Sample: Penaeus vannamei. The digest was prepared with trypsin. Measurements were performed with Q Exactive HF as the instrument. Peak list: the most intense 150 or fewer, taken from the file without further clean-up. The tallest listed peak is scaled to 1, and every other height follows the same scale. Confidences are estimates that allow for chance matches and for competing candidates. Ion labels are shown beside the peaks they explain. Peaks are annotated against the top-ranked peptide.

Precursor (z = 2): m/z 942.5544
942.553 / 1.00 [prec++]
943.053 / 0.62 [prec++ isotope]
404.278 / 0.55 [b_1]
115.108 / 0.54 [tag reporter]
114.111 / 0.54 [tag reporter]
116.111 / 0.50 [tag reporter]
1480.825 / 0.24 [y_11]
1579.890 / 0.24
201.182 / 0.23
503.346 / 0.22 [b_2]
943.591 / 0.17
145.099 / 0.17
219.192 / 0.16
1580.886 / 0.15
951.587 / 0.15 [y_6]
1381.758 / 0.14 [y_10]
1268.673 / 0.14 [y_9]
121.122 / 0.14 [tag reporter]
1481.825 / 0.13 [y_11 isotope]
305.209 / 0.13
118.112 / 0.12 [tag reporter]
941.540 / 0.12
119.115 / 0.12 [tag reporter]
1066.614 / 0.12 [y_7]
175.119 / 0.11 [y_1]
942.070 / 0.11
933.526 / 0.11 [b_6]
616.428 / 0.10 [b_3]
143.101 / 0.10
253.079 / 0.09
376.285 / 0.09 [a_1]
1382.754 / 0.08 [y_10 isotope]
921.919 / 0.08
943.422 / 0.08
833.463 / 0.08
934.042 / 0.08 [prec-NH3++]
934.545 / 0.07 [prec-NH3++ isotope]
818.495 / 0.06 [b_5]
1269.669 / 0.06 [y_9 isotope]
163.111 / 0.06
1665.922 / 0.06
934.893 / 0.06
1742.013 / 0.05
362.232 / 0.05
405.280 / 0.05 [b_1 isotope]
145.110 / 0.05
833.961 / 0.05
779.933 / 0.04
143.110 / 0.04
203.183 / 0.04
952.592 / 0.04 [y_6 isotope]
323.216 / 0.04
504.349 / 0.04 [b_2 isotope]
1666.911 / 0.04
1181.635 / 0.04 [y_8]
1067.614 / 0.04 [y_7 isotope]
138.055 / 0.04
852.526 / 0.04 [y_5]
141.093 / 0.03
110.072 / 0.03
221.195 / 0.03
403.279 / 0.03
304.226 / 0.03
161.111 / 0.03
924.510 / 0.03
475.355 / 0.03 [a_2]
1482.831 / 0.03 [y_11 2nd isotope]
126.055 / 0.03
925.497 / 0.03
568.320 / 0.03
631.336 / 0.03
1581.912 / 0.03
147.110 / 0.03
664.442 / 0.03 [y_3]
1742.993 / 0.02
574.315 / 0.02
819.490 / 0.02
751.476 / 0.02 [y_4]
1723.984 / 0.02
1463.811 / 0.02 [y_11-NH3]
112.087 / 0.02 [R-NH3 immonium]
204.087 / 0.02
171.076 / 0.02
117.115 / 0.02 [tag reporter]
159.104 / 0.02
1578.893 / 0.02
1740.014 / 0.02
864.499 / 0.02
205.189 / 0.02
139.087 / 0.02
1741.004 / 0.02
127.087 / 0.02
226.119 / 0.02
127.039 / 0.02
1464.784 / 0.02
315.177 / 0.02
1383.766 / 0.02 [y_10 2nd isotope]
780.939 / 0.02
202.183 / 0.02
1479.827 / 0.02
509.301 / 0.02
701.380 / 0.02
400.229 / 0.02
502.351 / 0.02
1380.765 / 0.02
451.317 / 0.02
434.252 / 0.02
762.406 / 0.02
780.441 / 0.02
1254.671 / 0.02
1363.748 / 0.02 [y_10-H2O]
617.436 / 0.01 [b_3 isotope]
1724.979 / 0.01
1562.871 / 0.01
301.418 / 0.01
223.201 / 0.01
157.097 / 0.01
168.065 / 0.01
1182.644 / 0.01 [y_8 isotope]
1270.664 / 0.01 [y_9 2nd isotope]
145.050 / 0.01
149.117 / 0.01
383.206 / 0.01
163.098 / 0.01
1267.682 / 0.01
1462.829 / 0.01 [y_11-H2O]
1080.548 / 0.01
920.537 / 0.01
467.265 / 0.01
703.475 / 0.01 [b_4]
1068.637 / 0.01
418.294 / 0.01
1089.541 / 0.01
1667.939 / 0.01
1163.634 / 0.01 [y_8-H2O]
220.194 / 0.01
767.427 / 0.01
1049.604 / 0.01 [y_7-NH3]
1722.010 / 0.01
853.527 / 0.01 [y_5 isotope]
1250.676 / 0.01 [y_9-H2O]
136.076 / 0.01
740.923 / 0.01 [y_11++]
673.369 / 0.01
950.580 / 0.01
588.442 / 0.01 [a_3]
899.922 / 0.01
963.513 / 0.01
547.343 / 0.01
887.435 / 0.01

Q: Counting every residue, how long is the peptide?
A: Its length is 12 residues.

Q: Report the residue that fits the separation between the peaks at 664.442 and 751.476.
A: Here the gap is 87.034, a match for serine (S) with its residue mass of 87.032.

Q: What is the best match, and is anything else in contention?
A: [iTRAQ8plex]-VVLSDDVTSGK[iTRAQ8plex]R, 99%

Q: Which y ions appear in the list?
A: y1, y3, y4, y5, y6, y7, y8, y9, y10 and y11.

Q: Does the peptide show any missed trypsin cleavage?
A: Missed sites: 1, after K11.